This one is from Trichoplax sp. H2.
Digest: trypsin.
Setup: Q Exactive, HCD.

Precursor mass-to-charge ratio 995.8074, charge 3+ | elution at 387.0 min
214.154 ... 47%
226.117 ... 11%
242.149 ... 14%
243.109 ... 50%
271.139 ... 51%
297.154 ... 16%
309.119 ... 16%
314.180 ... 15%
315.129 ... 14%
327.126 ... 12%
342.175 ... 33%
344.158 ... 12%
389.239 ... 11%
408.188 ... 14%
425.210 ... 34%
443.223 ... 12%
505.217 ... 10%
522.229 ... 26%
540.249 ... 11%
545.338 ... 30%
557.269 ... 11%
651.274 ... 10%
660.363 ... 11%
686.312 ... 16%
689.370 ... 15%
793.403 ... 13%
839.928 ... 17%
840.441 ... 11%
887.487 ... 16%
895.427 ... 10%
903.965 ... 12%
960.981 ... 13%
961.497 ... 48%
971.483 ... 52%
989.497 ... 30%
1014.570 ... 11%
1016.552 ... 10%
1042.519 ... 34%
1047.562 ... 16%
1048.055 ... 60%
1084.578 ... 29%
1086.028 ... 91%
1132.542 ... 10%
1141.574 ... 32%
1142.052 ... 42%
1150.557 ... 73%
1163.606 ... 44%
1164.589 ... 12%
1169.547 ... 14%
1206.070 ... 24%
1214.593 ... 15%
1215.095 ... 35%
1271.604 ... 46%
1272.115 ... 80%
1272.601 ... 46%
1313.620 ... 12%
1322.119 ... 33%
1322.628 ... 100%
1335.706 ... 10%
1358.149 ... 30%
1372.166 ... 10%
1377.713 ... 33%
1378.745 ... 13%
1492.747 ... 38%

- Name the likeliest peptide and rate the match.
  VGNATDQESYNQSVDTLFENLDRLEK 0.99

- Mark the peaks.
  389.239 = y3 | 545.338 = y4 | 660.363 = y5 | 887.487 = y7 | 1016.552 = y8 | 1163.606 = y9 | 1377.713 = y11 | 689.370 = y11++ | 1492.747 = y12 | 839.928 = y14++ | 903.965 = y15++ | 960.981 = y16++ | 1042.519 = y17++ | 1086.028 = y18++ | 1150.557 = y19++ | 1214.593 = y20++ | 1272.115 = y21++ | 1322.628 = y22++ | 1358.149 = y23++ | 271.139 = b3 | 342.175 = b4 | 443.223 = b5 | 686.312 = b7 | 1142.052 = y19-NH3++ | 1206.070 = y20-NH3++ | 1313.620 = y22-H2O++ | 425.210 = b5-H2O | 540.249 = b6-H2O | 314.180 = a4 | 243.109 = internal-NQ | 344.158 = internal-GNAT | 1215.095 = y20++ iso1

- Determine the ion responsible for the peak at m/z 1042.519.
  The peak at m/z 1042.519 is y17++: the last 17 residues (YNQSVDTLFENLDRLEK), charge 2+.

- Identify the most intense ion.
  The signal at m/z 1322.628 corresponds to y22++, namely the last 22 residues (TDQESYNQSVDTLFENLDRLEK), charge 2+.

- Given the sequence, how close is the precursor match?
  The calculated m/z is 995.8073, so the error is +0.1 ppm.